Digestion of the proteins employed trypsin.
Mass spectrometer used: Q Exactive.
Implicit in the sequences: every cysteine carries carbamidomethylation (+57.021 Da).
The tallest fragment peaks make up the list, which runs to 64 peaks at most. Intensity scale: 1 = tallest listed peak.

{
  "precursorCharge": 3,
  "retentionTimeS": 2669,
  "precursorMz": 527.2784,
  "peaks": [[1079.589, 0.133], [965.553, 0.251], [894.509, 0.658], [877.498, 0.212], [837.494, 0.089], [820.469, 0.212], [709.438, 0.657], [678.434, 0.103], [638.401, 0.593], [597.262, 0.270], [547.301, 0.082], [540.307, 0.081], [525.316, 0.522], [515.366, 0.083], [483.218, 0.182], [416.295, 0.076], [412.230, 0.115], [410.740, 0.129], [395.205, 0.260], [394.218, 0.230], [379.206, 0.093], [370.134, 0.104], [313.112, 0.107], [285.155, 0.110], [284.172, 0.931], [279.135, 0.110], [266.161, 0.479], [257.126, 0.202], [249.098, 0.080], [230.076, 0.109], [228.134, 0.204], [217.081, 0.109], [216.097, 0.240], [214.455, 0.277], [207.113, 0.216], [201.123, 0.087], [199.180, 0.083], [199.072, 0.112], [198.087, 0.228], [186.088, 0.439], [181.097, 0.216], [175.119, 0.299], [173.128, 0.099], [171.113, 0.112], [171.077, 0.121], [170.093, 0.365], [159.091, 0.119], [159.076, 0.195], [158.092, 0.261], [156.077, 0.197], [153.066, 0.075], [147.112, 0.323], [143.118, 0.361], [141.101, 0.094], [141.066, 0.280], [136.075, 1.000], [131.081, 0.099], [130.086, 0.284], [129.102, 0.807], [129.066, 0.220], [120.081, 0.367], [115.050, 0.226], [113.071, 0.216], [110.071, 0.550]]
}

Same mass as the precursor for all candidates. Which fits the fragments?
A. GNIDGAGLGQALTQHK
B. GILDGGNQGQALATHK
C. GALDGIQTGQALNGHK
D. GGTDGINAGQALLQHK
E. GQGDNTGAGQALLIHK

Answer: D
b and y ion matches: 4 for A, 3 for B, 3 for C, 13 for D and 3 for E.

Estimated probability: 99%
What each peak is:
147.112 → y1 +K
284.172 → y2 +H
412.230 → y3 +Q
525.316 → y4 +L
638.401 → y5 +L
709.438 → y6 +A
837.494 → y7 +Q
894.509 → y8 +G
965.553 → y9 +A
1079.589 → y10 +N
540.307 → y10(2+)
115.050 → b2 +GG
216.097 → b3 +T
129.102 → y1-H2O
130.086 → y1-NH3
266.161 → y2-H2O
394.218 → y3-H2O
395.205 → y3-NH3
820.469 → y7-NH3
410.740 → y7-NH3(2+)
877.498 → y8-NH3
198.087 → b3-H2O
313.112 → b4-H2O
370.134 → b5-H2O
483.218 → b6-H2O
597.262 → b7-H2O
129.066 → int(AG)
131.081 → int(GT-CO)
141.066 → int(GT-H2O)
143.118 → int(GI-CO)
158.092 → int(NA-CO)
159.076 → int(GT)
171.113 → int(GI)
186.088 → int(NA)
199.072 → int(TD-H2O)
217.081 → int(TD)
228.134 → int(IN)
257.126 → int(AGQ)
285.155 → int(GIN)
379.206 → int(LQH)
110.071 → imm(H)